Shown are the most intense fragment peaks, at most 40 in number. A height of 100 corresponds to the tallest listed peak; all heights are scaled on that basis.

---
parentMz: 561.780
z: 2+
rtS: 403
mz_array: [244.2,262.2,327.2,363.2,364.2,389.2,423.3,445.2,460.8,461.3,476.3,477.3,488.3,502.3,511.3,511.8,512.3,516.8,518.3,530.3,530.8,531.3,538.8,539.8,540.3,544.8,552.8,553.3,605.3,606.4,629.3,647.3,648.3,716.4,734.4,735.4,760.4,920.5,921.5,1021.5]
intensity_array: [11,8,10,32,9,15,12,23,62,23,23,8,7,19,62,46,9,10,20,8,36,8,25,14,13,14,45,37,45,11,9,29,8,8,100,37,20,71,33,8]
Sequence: TTK(cm)EEITDK
Confidence: 75%
Alternative assignments: anything else (25%)
Precursor neutral mass: 1121.545 Da
Interpreted peaks:
262.2  y2
363.2  y3
476.3  y4
605.3  y5
734.4  y6
920.5  y7
460.8  y7^2+
1021.5  y8
511.3  y8^2+
389.2  b3
518.3  b4
647.3  b5
760.4  b6
244.2  y2-18
716.4  y6-18
502.3  y8-18^2+
629.3  b5-18
552.8  prec-18^2+
364.2  y3 iso1
477.3  y4 iso1
606.4  y5 iso1
648.3  b5 iso1
735.4  y6 iso1
921.5  y7 iso1

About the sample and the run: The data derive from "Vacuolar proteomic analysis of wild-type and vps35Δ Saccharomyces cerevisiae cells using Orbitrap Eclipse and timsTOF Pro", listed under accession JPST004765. The sample was sourced from Saccharomyces cerevisiae. Label-free proteomics of vacuoles isolated from wild-type and vps35Δ (retromer-deficient) Saccharomyces cerevisiae BY4741 cells harvested at stationary phase. The aim is to identify retromer cargoes that accumulate on vacuoles when retromer fails and that promote vacuolar membrane curvature linked to lipid droplet degradation. Recorded for this sample: strain: BY4741; material: isolated vacuoles; genotype: vps35 deletion; time: stationary phase. Cleaved with trypsin. Fragments were measured at unit resolution, so match them within 0.5 m/z.